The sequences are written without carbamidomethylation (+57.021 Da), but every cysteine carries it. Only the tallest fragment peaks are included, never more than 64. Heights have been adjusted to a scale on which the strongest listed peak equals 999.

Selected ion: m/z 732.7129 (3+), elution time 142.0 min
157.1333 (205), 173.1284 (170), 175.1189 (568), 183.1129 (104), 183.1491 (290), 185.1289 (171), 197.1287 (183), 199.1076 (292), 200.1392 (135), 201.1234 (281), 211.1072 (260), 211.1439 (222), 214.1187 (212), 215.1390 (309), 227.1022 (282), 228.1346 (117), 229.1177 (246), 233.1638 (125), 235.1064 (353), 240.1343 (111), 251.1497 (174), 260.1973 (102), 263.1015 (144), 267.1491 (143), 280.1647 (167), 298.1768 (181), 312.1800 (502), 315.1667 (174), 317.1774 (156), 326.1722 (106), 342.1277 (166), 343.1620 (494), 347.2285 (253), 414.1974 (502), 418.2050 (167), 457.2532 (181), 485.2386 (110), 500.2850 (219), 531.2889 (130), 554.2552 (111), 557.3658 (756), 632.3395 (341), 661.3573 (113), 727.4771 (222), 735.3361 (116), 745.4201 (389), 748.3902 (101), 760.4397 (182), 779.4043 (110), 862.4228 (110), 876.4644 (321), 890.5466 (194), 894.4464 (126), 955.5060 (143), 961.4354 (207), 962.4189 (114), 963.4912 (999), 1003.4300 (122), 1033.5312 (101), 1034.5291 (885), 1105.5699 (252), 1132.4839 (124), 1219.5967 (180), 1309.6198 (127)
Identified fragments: y2+ +IK 260.20, y3+ +S 347.23, y5+ +PI 557.37, y7+ +GI 727.48, y8+ +Y 890.55, b7+ 862.42, b12++ 735.34
Best match: FPM[+15.9949]NIDKDSELYGIPISIK
Estimated confidence: high, 90%
Mods: oxidation on M3; Calculated mass: 2195.1184 Da; Mass error: -0.7 ppm; Explained intensity: 12%; Cleavages seen: 6 of 18; Order taken from the database: F1-K7, D8-L11, G13-I14, P15-I16, I18-K19

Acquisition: The sample under study is from Schistosoma mansoni. Recorded for this sample: material: male posterior third (back end); time: adult, 45 days after mouse infection; sex: male. Proteins were cut into peptides with trypsin.